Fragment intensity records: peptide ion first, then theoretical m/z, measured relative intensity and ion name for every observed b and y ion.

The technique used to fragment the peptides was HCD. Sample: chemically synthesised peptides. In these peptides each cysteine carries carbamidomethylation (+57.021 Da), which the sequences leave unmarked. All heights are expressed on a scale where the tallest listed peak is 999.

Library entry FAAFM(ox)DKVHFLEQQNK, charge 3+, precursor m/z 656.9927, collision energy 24
147.113	83	y1
219.113	537	b2
261.156	100	y2
290.150	244	b3
389.214	16	y3
437.218	26	b4
453.738	50	y7²⁺
517.273	62	y4
522.267	113	y8²⁺
532.255	247	b9²⁺
571.801	41	y9²⁺
605.789	174	b10²⁺
635.849	182	y10²⁺
646.315	204	y5
662.331	114	b11²⁺
693.362	131	y11²⁺
699.281	35	b6
726.853	59	b12²⁺
759.400	233	y6
766.880	292	y12²⁺
790.882	67	b13²⁺
840.414	465	y13²⁺
854.911	52	b14²⁺
875.933	999	y14²⁺
906.468	227	y7
911.451	221	y15²⁺
926.444	50	b8
1043.527	57	y8
1063.503	39	b9
1142.595	29	y9

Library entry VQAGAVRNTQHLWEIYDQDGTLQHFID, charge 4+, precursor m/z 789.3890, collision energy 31
134.045	243	y1
228.134	373	b2
247.129	48	y2
299.171	45	b3
530.943	44	b14³⁺
531.256	172	y4
581.807	226	b11²⁺
638.349	302	b12²⁺
659.315	111	y5
661.334	112	b17³⁺
731.389	280	b13²⁺
742.363	41	b19³⁺
753.355	40	y18³⁺
772.399	185	y6
795.910	999	b14²⁺
852.452	801	b15²⁺
921.120	105	b24³⁺
930.468	205	y8
933.984	217	b16²⁺
991.498	475	b17²⁺
1025.549	118	b10
1045.495	193	y9
1055.527	45	b18²⁺
1162.608	50	b11

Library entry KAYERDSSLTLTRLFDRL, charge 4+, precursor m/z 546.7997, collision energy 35
132.102	63	y1
200.139	7	b2
288.203	58	y2
382.190	8	b6²⁺
460.769	11	y7²⁺
517.311	8	y8²⁺
525.764	7	b9²⁺
550.298	15	y4
564.985	24	y14³⁺
567.835	57	y9²⁺
576.288	7	b10²⁺
607.999	38	y15³⁺
624.377	26	y10²⁺
632.999	10	b16³⁺
648.346	268	b5
662.353	404	y16³⁺
667.893	19	y11²⁺
683.354	7	b12²⁺
686.032	999	y17³⁺
711.409	32	y12²⁺
768.923	20	y13²⁺

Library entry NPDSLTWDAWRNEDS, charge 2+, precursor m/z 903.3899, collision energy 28
212.103	351	b2
327.130	109	b3
414.162	280	b4
527.246	140	b5
620.263	628	y5
806.343	353	y6
846.368	409	y14²⁺
877.380	552	y7
992.407	784	y8
1178.486	838	y9
1279.534	999	y10
1392.618	256	y11
1479.650	345	y12
1594.677	125	y13

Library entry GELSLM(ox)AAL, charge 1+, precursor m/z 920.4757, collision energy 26
187.071	31	b2
300.155	99	b3
387.187	141	b4
421.212	733	y4
500.271	181	b5
534.296	217	y5
621.328	117	y6
647.307	452	b6
718.344	752	b7
734.412	146	y7
789.381	999	b8

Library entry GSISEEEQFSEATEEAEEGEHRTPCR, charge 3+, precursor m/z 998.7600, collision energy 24
345.177	158	b4
345.179	158	y5²⁺
474.219	138	b5
603.262	101	b6
671.302	96	y11²⁺
732.305	95	b7
850.868	183	y14²⁺
860.363	152	b8
886.387	132	y15²⁺
950.908	136	y16²⁺
994.424	907	y17²⁺
1067.958	924	y18²⁺
1131.988	681	y19²⁺
1196.509	755	y20²⁺
1261.030	999	y21²⁺
1325.552	453	y22²⁺
1369.068	635	y23²⁺

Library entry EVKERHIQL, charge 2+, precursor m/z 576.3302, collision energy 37
132.102	273	y1
260.160	253	y2
510.783	301	b8²⁺
642.357	256	b5
779.416	490	b6
795.447	896	y6
892.500	266	b7
923.542	999	y7

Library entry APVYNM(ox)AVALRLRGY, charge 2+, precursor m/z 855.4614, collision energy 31
169.097	999	b2
182.081	108	y1
268.166	910	b3
395.204	196	y3
431.229	416	b4
508.288	320	y4
509.811	183	y9²⁺
545.272	335	b5
721.882	246	y12²⁺
736.414	436	b13²⁺
763.344	150	b7
777.473	143	y6
819.943	228	y14²⁺
947.578	236	y8
1018.616	247	y9

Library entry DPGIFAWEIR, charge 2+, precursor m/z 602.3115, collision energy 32
175.119	98	y1
213.087	219	b2
270.108	580	b3
288.203	121	y2
383.193	94	b4
417.246	60	y3
530.261	47	b5
544.798	63	y9²⁺
601.298	31	b6
603.325	143	y4
674.362	260	y5
821.430	999	y6
934.515	107	y7
991.536	217	y8

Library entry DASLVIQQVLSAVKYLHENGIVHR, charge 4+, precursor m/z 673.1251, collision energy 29
175.119	294	y1
187.071	423	b2
274.103	453	b3
387.187	333	b4
481.252	119	y8²⁺
486.256	266	b5
537.794	85	y9²⁺
581.352	97	y5
619.325	95	y10²⁺
655.034	197	y17³⁺
683.373	133	y11²⁺
695.395	146	y6
697.720	171	y18³⁺
732.907	154	y12²⁺
735.415	777	y19³⁺
768.426	878	y13²⁺
768.438	878	y20³⁺
806.132	190	y21³⁺
811.942	866	y14²⁺
824.437	139	y7
835.143	187	y22³⁺
855.457	86	b8
868.484	999	y15²⁺
918.018	275	y16²⁺
961.496	245	y8
982.047	519	y17²⁺
1046.077	258	y18²⁺
1102.619	175	y19²⁺